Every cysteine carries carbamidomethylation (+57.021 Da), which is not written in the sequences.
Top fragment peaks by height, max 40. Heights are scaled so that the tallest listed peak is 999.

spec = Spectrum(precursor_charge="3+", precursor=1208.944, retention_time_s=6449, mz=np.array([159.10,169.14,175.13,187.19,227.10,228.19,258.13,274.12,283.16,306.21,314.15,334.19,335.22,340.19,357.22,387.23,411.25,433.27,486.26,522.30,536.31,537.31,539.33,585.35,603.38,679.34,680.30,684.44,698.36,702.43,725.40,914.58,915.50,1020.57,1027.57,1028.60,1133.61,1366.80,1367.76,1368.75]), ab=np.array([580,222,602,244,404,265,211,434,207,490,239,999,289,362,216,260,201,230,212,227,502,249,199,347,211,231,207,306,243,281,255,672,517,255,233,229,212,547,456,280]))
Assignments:
| m/z | ion |
|---|---|
| 159.10 | imm(W) |
| 283.16 | y5++ |
| 306.21 | a2 |
| 334.19 | b2 |
| 433.27 | b3 |
| 679.34 | b12++ |
| 702.43 | y6 |
| 914.58 | y8 |
| 1027.57 | y9 |
| 1366.80 | y12 |
| 1367.76 | y12 isotope |
Interpretation: FWVQEEPANQGAWPSFGLTLPEILPDHFTGLK
Probability: 0.90
Modified residues: none; Chemical formula: C172H246N40O47; Calculated mass: 3623.8089 Da; Share of listed intensity explained: 37%; Bonds covered: 8 of 31; Organism: Mycolicibacterium smegmatis; Order taken from the database: F1-W2, Q4-A12, W13-L20, P21-I23, P25-D26, F28-K32

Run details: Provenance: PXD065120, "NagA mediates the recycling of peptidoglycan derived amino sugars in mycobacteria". The sample derives from Mycolicibacterium smegmatis. Protease: trypsin. What were the spectra measured on? Orbitrap Fusion. Fragment m/z values are accurate only to about 0.5.